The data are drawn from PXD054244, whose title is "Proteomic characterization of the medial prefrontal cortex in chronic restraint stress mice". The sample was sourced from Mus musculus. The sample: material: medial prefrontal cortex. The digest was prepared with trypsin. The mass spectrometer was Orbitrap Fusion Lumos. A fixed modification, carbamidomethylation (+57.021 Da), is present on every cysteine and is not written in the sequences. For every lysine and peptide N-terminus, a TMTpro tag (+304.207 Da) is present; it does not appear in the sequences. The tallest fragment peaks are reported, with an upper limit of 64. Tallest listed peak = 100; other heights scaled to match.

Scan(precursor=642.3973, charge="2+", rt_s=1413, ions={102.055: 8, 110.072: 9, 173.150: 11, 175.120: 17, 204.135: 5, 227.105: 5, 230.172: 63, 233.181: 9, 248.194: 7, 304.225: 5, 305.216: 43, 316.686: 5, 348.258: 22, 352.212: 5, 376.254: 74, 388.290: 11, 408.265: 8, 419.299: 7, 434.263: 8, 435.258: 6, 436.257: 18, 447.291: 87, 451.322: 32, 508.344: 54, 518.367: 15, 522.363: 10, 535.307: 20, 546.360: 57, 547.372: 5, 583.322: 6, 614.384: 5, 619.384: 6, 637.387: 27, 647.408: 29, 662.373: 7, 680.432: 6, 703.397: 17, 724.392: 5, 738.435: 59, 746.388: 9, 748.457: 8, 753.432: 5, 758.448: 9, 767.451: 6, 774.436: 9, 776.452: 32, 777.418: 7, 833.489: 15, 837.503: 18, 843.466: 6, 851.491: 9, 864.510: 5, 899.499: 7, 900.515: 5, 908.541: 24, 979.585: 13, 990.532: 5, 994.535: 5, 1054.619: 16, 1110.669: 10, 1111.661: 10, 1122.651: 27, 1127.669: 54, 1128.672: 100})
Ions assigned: 451.322 y1 +K | 508.344 y2 +G | 637.387 y3 +E | 738.435 y4 +T | 837.503 y5 +V | 908.541 y6 +A | 376.254 b1 +A | 447.291 b2 +A | 546.360 b3 +V | 647.408 b4 +T | 776.452 b5 +E | 758.448 b5-18 | 348.258 a1 | 419.299 a2 | 518.367 a3 | 748.457 a5 | 102.055 imm. E | 305.216 tag ion
ID: AAVTEGK
Certainty: confident
Modified residues: only the fixed ones
Molecular formula: C44[13C]14H100N10[15N]4O17
Calculated mass: 1282.7742 Da
Share of listed intensity explained: 50%
Cleavages seen: 6 of 6
From protein: Calsyntenin-3 (Clstn3, Q99JH7)
Protein positions: 152-158
Protein's organism: Mus musculus
Order not fixed by the main ion series: none
Likely also present: ETPAASEAPSSAAK [z=3] - 522.363 y2 | 535.307 b2 | 680.432 y4 | 703.397 b4 | 774.436 b5 | 864.510 y6